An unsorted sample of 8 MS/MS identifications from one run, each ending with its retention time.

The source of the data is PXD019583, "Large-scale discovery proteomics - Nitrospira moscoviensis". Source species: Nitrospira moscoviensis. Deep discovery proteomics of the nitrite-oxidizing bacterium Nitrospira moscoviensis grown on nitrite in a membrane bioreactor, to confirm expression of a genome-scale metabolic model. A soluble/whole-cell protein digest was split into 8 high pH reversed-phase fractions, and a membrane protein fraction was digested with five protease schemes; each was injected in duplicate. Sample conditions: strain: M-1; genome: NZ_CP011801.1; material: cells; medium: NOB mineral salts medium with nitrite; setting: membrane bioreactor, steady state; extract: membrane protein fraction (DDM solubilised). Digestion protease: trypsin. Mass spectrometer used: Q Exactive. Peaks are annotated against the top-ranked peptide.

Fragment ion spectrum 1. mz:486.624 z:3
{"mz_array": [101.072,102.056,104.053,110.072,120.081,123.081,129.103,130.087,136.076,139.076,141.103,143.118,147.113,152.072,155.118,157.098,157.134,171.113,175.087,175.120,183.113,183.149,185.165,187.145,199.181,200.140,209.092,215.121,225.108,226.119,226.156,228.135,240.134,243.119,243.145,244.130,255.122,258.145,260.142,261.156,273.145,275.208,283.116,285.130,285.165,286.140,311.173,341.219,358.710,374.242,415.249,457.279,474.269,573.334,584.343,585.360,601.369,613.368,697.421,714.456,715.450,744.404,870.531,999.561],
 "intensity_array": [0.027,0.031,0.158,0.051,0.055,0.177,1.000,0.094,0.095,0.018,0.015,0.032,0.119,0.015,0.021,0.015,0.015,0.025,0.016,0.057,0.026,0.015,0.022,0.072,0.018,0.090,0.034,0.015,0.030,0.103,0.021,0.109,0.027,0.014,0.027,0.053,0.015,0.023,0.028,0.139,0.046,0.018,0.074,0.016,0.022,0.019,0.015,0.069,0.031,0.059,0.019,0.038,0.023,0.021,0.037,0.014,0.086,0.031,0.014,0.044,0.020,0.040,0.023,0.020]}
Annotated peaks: 147.113 y1 +K; 261.156 y2 +N; 374.242 y3 +L; 601.369 y5 +NL; 714.456 y6 +I; 870.531 y8 +GV; 260.142 b2 +MK; 744.404 b7; 129.103 y1-H2O; 130.087 y1-NH3; 243.145 y2-H2O; 244.130 y2-NH3; 584.343 y5-NH3; 697.421 y6-NH3; 243.119 b2-NH3; 286.140 int EGV; 341.219 int INL; 457.279 int KAKE; 102.056 E immonium; 104.053 M immonium
Interpretation: MKAKEGVINLLNK (confident)
tR = 16.4 min

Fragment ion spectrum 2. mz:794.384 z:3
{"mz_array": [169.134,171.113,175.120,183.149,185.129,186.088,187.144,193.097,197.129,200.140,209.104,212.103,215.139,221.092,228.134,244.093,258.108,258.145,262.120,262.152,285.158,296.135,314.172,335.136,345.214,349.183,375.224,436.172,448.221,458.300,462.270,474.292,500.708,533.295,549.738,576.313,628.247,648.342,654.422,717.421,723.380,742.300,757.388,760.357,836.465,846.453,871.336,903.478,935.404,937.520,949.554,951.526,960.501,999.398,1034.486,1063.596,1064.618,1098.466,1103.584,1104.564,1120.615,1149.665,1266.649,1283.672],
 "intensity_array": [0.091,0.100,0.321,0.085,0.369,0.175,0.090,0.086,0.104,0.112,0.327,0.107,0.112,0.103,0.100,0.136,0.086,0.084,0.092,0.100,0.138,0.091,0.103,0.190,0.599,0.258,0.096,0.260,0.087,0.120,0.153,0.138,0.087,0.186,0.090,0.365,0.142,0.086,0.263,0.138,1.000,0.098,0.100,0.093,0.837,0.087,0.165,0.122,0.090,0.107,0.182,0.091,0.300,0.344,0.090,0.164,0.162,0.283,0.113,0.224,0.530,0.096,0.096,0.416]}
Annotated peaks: 175.120 y1 +R; 262.152 y2 +S; 349.183 y3 +S; 462.270 y4 +L; 576.313 y5 +N; 723.380 y6 +F; 836.465 y7 +L; 949.554 y8 +L; 1063.596 y9 +N; 1120.615 y10 +G; 1283.672 y11 +Y; 209.104 b2 +AH; 296.135 b3 +S; 628.247 b6 +QGM(ox); 742.300 b7 +N; 871.336 b8 +E; 436.172 b8²⁺; 999.398 b9 +Q; 1098.466 b10 +V; 549.738 b10²⁺; 1103.584 y10-NH3; 1266.649 y11-NH3; 1034.486 y18-H2O²⁺; 935.404 b9-CH4SO; 186.088 int QG; 193.097 int YG-CO; 200.140 int QV-CO; 221.092 int YG; 228.134 int QV; 244.093 int NE; 262.120 int FN; 285.158 int GNL; 335.136 int YGN; 448.221 int QVYG
Interpretation: AHSQGM(ox)NEQVYGNLLFNLSSR (confident)
Probably co-isolated: AADGTALAGLKTHLKGPTGVVIGYDDPVLPTK (4+, m/z 794.69): 258.108 b3; 345.214 y3; 458.300 y4; 654.422 y6; 1104.564 y10
tR = 29.6 min

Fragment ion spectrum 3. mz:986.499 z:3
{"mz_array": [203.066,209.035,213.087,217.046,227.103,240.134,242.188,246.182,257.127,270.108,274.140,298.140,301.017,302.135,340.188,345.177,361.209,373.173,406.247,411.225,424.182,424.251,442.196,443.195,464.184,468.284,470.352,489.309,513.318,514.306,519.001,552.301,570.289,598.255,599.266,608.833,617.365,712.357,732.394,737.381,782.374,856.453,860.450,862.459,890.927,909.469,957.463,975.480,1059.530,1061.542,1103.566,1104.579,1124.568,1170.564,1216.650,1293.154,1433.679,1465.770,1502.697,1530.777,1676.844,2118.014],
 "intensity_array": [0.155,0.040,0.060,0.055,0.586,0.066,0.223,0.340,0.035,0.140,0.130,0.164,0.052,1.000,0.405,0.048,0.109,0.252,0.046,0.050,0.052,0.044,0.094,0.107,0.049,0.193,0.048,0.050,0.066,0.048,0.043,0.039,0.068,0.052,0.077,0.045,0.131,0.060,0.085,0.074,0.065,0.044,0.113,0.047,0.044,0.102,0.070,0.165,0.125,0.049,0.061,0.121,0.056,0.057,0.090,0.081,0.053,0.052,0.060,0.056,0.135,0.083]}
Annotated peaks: 246.182 y2 +VK; 361.209 y3 +D; 489.309 y4 +K; 617.365 y5 +Q; 732.394 y6 +D; 860.450 y7 +Q; 975.480 y8 +D; 1103.566 y9 +K; 1216.650 y10 +L; 608.833 y10²⁺; 1676.844 y14; 2118.014 y19; 1059.530 y19²⁺; 1293.154 y23²⁺; 203.066 b2 +SD; 302.135 b3 +V; 373.173 b4 +A; 599.266 b6 +PE; 712.357 b7 +I; 957.463 y8-H2O; 274.140 a3; 345.177 a4; 213.087 int PD; 227.103 int PE; 242.188 int IK; 270.108 int PGD; 298.140 int APE; 340.188 int PEI; 411.225 int APEI; 442.196 int PGDTA; 468.284 int PEIK
Interpretation: SDVAPEIKPGDTAPDFTLKDQDQKDVK (confident)
tR = 21.4 min

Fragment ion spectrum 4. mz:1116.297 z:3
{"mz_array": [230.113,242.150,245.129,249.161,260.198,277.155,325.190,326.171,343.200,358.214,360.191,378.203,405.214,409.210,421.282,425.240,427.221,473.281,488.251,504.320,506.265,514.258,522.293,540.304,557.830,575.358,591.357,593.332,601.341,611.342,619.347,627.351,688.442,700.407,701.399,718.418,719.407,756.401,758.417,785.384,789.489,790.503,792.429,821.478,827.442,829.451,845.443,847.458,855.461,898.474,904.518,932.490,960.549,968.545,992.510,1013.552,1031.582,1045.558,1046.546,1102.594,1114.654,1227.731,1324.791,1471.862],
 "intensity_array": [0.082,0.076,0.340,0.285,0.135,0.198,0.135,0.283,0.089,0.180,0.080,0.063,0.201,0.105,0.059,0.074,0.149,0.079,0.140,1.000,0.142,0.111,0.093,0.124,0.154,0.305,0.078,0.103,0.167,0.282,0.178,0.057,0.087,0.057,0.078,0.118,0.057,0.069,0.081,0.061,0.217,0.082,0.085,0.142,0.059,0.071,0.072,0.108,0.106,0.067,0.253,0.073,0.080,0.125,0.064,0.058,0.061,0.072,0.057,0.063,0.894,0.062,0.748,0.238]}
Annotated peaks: 260.198 y2 +IK; 504.320 y4 +PF; 575.358 y5 +A; 688.442 y6 +L; 789.489 y7 +T; 904.518 y8 +D; 1114.654 y10 +PI; 557.830 y10²⁺; 1227.731 y11 +I; 1324.791 y12 +P; 1471.862 y13 +F; 277.155 b2 +YL; 405.214 b3 +Q; 506.265 b4 +T; 619.347 b5 +L; 718.418 b6 +V; 847.458 b7 +E; 960.549 b8 +I; 1031.582 b9 +A; 488.251 b4-H2O; 601.341 b5-H2O; 700.407 b6-H2O; 829.451 b7-H2O; 249.161 a2; 230.113 int QT; 242.150 int LQ; 245.129 int FP; 325.190 int LQT-H2O; 326.171 int PID; 343.200 int LQT; 358.214 int IFP; 421.282 int PIPI; 427.221 int PIDT; 540.304 int PIDTL; 611.342 int PIDTLA
Interpretation: YLQTLVEIAAEKNSTTIFPIPIDTLAPFIK (confident)
tR = 39.9 min

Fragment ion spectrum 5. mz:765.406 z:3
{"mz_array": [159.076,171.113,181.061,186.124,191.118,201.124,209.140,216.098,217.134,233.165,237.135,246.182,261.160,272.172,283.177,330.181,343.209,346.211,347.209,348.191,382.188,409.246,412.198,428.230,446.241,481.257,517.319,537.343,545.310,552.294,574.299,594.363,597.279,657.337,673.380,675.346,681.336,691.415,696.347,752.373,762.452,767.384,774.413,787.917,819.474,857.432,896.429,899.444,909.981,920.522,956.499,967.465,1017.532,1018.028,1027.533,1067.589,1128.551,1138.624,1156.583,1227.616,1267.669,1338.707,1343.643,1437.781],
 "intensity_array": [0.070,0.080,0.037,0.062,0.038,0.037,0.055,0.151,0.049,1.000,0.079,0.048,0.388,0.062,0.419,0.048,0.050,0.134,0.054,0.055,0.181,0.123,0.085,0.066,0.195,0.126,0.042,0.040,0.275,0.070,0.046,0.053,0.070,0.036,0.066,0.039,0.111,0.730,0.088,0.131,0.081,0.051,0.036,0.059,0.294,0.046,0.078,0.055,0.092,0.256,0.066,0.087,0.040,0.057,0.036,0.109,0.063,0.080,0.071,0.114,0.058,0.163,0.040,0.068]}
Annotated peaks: 246.182 y2 +VK; 409.246 y3 +Y; 537.343 y4 +K; 594.363 y5 +G; 691.415 y6 +P; 346.211 y6²⁺; 762.452 y7 +A; 819.474 y8 +G; 920.522 y9 +T; 1067.589 y10 +F; 1138.624 y11 +A; 1267.669 y12 +E; 1338.707 y13 +A; 1437.781 y14 +V; 787.917 y15²⁺ +H; 909.981 y17²⁺ +PF; 1017.532 y19²⁺ +SQ; 261.160 b2 +FL; 348.191 b3 +S; 857.432 b7; 956.499 b8 +V; 1027.533 b9 +A; 1156.583 b10 +E; 1227.616 b11 +A; 330.181 b3-H2O; 233.165 a2; 159.076 int TG; 171.113 int VA; 186.124 int GK; 201.124 int LS; 209.140 int HV-CO; 216.098 int SQ; 237.135 int HV; 283.177 int PGK; 382.188 int PFH; 446.241 int PGKY; 481.257 int PFHV; 545.310 int PGKYV; 552.294 int PFHVA; 681.336 int PFHVAE; 1018.028 y19²⁺ 13C
Interpretation: FLSQPFHVAEAFTGAPGKYVK (confident)
tR = 29.1 min

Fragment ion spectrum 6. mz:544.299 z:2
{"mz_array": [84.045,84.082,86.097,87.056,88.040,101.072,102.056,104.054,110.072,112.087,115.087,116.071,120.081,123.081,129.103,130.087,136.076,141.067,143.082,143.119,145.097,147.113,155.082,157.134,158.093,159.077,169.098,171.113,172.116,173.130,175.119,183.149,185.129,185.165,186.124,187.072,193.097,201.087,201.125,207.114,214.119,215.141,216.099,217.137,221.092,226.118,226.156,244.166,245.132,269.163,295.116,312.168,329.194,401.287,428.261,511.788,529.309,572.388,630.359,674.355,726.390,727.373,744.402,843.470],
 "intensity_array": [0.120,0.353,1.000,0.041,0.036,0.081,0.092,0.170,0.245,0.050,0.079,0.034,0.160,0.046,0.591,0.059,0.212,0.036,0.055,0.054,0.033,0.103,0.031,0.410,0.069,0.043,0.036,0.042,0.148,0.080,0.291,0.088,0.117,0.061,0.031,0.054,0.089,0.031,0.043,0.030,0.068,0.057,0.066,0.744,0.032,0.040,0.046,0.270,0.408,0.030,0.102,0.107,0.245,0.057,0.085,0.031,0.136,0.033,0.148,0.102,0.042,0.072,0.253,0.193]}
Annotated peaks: 175.119 y1 +R; 329.194 y3 +PG; 428.261 y4 +V; 529.309 y5 +T; 630.359 y6 +T; 744.402 y7 +N; 843.470 y8 +V; 245.132 b2 +ML; 158.093 y1-NH3; 312.168 y3-NH3; 726.390 y7-H2O; 727.373 y7-NH3; 217.137 a2; 155.082 int PG; 173.130 int TV-CO; 186.124 int VN-CO; 201.125 int TV; 214.119 int VN; 216.099 int NT; 86.097 L/I immonium; 87.056 N immonium; 104.054 M immonium; 112.087 R-NH3 immonium
Interpretation: MLVNTTVPGR (probable)
tR = 17.8 min

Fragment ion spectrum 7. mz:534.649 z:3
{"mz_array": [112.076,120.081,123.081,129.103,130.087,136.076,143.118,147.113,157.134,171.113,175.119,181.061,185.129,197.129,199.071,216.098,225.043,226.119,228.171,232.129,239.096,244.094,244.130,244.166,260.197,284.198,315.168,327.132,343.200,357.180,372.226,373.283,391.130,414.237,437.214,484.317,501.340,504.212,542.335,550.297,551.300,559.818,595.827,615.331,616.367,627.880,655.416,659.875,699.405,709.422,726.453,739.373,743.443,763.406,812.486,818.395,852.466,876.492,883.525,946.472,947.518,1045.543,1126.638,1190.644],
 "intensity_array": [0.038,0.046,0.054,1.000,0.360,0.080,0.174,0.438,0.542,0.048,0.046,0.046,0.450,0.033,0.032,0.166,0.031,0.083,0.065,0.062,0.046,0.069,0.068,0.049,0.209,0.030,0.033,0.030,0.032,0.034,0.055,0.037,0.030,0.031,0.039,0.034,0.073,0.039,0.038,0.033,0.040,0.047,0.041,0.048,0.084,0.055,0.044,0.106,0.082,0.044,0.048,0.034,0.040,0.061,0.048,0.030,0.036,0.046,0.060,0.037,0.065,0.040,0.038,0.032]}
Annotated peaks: 147.113 y1 +K; 260.197 y2 +I; 373.283 y3 +I; 501.340 y4 +Q; 616.367 y5 +D; 763.406 y6 +M(ox); 876.492 y7 +L; 947.518 y8 +A; 1190.644 y10 +DK; 595.827 y10²⁺; 659.875 y11²⁺ +K; 185.129 b2 +LA; 284.198 b3 +V; 655.416 b6 +KDK; 726.453 b7 +A; 551.300 b10²⁺ +LM(ox)D; 615.331 b11²⁺ +Q; 129.103 y1-H2O; 130.087 y1-NH3; 484.317 y4-NH3; 699.405 y6-CH4SO; 812.486 y7-CH4SO; 883.525 y8-CH4SO; 627.880 y11-CH4SO²⁺; 709.422 b7-NH3; 157.134 a2; 143.118 int AV-CO; 171.113 int AV; 216.098 int DQ-CO; 228.171 int VK; 244.094 int DQ; 244.130 int KD; 315.168 int DKA; 343.200 int VKD; 357.180 int DQI; 372.226 int KDK; 391.130 int M(ox)DQ; 414.237 int AVKD; 504.212 int LM(ox)DQ
Interpretation: LAVKDKALM(ox)DQIIK (confident)
tR = 16.3 min

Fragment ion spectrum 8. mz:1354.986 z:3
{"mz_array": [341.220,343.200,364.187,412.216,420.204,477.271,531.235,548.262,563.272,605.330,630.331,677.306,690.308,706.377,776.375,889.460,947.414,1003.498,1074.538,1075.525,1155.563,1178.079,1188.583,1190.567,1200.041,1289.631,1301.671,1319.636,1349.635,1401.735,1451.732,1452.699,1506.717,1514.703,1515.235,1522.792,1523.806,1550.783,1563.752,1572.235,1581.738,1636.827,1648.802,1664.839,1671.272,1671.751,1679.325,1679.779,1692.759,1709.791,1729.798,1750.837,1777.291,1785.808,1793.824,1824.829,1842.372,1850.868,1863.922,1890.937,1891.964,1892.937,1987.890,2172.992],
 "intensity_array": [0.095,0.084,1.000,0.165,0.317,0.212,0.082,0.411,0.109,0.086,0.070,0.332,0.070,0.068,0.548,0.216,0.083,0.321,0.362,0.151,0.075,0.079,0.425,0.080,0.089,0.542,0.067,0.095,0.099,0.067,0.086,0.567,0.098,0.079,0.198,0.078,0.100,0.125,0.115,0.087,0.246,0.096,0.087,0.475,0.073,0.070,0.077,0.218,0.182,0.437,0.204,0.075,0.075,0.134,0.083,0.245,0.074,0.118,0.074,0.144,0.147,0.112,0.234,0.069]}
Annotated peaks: 420.204 y4; 548.262 y5 +Q; 677.306 y6 +E; 776.375 y7 +V; 889.460 y8 +I; 1003.498 y9 +N; 1074.538 y10 +A; 1188.583 y11 +N; 1289.631 y12 +T; 1452.699 y13 +Y; 1581.738 y14 +E; 1709.791 y15 +Q; 1824.829 y16 +D; 1987.890 y17 +Y; 2172.992 y19 +GK; 1200.041 y21²⁺ +PE; 1514.703 y26²⁺; 1729.798 y30²⁺; 1793.824 y31²⁺ +Q; 364.187 b3 +TYV; 477.271 b4 +L; 605.330 b5 +Q; 706.377 b6 +T; 1451.732 b12; 1550.783 b13 +V; 1664.839 b14 +N; 1890.937 b16 +PE; 1850.868 b32²⁺; 531.235 y5-NH3; 1692.759 y15-NH3; 1842.372 b32-NH3²⁺; 341.220 int VLQ; 343.200 int LQT; 690.308 int PEGKYD
Interpretation: TYVLQTSQNPYRVNPEGKYDQEYTNANIVEQGMGR (confident)
tR = 28.3 min